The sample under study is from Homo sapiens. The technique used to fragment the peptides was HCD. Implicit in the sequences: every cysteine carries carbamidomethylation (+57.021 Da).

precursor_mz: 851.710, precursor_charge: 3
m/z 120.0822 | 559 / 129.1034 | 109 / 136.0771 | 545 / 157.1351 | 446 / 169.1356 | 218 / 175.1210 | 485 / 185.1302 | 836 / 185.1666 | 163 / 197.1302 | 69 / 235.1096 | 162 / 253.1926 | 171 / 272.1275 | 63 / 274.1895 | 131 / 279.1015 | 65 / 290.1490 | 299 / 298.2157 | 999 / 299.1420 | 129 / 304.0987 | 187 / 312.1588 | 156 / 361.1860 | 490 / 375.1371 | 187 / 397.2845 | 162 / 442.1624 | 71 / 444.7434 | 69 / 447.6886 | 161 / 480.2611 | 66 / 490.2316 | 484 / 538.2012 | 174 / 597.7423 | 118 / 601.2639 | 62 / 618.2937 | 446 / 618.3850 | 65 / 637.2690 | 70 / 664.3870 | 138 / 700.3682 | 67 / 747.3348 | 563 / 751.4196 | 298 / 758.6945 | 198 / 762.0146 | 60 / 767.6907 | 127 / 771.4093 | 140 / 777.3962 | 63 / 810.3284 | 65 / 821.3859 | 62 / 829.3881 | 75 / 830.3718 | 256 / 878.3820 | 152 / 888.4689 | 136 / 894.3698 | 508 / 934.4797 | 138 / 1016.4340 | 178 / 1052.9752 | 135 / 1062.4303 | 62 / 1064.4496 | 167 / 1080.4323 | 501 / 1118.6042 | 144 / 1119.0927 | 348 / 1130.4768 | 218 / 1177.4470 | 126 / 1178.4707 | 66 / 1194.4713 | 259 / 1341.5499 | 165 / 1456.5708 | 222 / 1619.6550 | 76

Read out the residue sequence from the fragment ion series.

Precursor (3+) at m/z 851.710: neutral mass 2552.108 Da.

y series, C-terminal end first, starting from the mass of water plus a proton (19.018):
y1 175.1210: +156.1032 = R
y2 290.1490: +115.0280 = D
y3 361.1860: +71.0370 = A
y4 490.2316: +129.0456 = E
y5 618.2937: +128.0621 = Q
y6 747.3348: +129.0411 = E
y7 894.3698: +147.0350 = M(+15.99)
y? 1080.4323: +186.0625 = a gap that fits W, or A + D, or E + G (order open)
y? 1194.4713: +114.0390 = N
y? 1341.5499: +147.0786 = F
y? 1456.5708: +115.0209 = D
From the last y ion to the intact peptide (MH+): 1096.54 = a gap, left open

With a proton (1.007) as the starting point, the b ladder from the N-terminus reads:
b2 185.1302: +184.1229 = a gap that fits A + L/I (order open)
b3 298.2157: +113.0855 = L/I
b4 397.2845: +99.0688 = V
b? 700.3682: +303.0837 = a gap, left open
b? 771.4093: +71.0411 = A
b? 934.4797: +163.0704 = Y

Given the precursor mass, the b ion at 934.4797 and the y ion at 1456.5708 break bonds that are 163.07 apart: Y

Combined: [184.1229 Da]LV[303.0837 Da]AYYDFN[186.0625 Da]M(ox)EQEADR. These steps give only the mass of each gap. I and L are not distinguished.

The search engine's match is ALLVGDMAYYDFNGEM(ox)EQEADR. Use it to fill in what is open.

184.1229 = AL (calculated 184.121)
303.0837 = GDM (calculated 303.089)
186.0625 = GE (calculated 186.064)
Total: 2552.084 Da calculated, 2552.108 Da from the precursor.

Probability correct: 0.99
What each peak is: y1 +R = 175.1210, y2 +D = 290.1490, y3 +A = 361.1860, y4 +E = 490.2316, y5 +Q = 618.2937, y6 +E = 747.3348, y7 +M(ox) = 894.3698, y7²⁺ = 447.6886, y9 +GE = 1080.4323, y10 +N = 1194.4713, y10²⁺ = 597.7423, y11 +F = 1341.5499, y12 +D = 1456.5708, y13 +Y = 1619.6550, y13²⁺ = 810.3284, b2 +AL = 185.1302, b3 +L = 298.2157, b4 +V = 397.2845, b7 +GDM = 700.3682, b8 +A = 771.4093, b9 +Y = 934.4797, y5-NH3 = 601.2639, y7-CH4SO = 830.3718, y9-CH4SO = 1016.4340, y9-H2O = 1062.4303, y10-CH4SO = 1130.4768, y10-NH3 = 1177.4470, a2 = 157.1351, internal-AY = 235.1096, internal-VGD = 272.1275, internal-YD = 279.1015, internal-GDM = 304.0987, internal-GDMA = 375.1371, internal-YYD = 442.1624, immonium F = 120.0822, immonium Y = 136.0771